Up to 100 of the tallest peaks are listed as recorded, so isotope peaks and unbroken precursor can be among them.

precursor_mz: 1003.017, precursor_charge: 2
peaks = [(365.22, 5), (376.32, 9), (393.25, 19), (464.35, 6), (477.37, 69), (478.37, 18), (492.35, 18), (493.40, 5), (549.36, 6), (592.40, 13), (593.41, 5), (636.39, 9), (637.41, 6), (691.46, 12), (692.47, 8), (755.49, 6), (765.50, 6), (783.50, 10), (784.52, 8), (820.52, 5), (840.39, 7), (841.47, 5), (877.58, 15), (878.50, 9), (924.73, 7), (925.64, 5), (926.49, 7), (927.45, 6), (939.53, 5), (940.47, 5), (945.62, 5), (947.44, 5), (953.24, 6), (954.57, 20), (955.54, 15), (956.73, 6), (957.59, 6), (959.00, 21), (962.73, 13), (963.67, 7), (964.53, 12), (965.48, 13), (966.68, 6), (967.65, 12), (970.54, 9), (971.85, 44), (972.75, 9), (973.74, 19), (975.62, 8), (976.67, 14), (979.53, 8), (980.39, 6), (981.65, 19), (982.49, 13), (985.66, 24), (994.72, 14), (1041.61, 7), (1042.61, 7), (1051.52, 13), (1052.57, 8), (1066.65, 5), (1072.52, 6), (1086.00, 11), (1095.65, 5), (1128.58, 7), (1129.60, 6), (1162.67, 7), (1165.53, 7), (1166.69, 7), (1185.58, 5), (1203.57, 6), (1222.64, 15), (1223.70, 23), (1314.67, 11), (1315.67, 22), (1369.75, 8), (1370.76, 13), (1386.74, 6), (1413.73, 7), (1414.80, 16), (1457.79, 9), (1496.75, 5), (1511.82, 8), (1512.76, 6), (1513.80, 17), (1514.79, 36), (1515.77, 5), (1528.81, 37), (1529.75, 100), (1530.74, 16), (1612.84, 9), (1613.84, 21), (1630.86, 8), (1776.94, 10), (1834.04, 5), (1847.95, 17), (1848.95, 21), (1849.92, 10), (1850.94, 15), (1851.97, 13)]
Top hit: [TMT6plex]-YVGSFGNSSGEVDTK[TMT6plex], near certain, 99%
Modifications: a TMT 6/10/11-plex tag on the N-terminus and a TMT 6/10/11-plex tag on K15 | Theoretical neutral mass: 2004.0206 Da | Bonds covered: 14 of 14 | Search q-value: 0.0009 | Taxon: Mus musculus
What each peak is: y1 = 376.32 | y2 = 477.37 | y3 = 592.40 | y4 = 691.46 | y5 = 820.52 | y6 = 877.58 | y7 = 964.53 | y8 = 1051.52 | y9 = 1165.53 | y10 = 1222.64 | y11 = 1369.75 | y13 = 1513.80 | y14 = 1612.84 | b1 = 393.25 | b2 = 492.35 | b3 = 549.36 | b4 = 636.39 | b5 = 783.50 | b6 = 840.39 | b7 = 954.57 | b8 = 1041.61 | b9 = 1128.58 | b10 = 1185.58 | b11 = 1314.67 | b12 = 1413.73 | b13 = 1528.81 | y7-NH3 = 947.44 | y13-NH3 = 1496.75 | b5-H2O = 765.50 | b13-NH3 = 1511.82 | a1 = 365.22 | a2 = 464.35 | a5 = 755.49 | a7 = 926.49 | y2 isotope = 478.37 | b2 isotope = 493.40 | y3 isotope = 593.41 | y6 isotope = 878.50 | b7 isotope = 955.54 | y8 isotope = 1052.57 | b13-NH3 isotope = 1512.76

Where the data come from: Biological source: Mus musculus. Proteins were proteolysed with trypsin. Instrument: Orbitrap Fusion Lumos; fragmentation: CID. Expect fragment mass errors of up to 0.5 m/z.